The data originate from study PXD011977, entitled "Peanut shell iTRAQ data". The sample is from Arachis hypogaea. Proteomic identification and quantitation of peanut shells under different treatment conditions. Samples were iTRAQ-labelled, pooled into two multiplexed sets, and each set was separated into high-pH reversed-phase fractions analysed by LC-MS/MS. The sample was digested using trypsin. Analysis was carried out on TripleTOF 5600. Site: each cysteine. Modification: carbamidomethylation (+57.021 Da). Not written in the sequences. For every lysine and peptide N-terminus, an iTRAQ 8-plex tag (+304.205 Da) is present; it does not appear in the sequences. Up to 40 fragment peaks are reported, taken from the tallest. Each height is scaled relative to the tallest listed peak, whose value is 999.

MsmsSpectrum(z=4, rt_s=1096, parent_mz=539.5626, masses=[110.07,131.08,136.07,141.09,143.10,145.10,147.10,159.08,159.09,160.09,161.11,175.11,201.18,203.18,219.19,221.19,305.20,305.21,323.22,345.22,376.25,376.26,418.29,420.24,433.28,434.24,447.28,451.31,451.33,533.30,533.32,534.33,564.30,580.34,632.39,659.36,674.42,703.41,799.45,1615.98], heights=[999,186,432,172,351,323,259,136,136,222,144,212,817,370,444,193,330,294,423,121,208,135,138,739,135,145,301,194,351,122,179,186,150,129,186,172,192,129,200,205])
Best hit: AAIGGPFHLINHDGK [strong, 90%]
Calculated mass: 2154.2159 Da; Intensity explained: 13%; Cleavages seen: 4 of 14; Observed mass: 2154.221 Da; Order not fixed by the main ion series: I3-G5, P6-G14
Fragment matches:
451.31 y1+
376.25 b1+
447.28 b2+
674.42 b5+
632.39 b10-H2O++
305.21 whole tag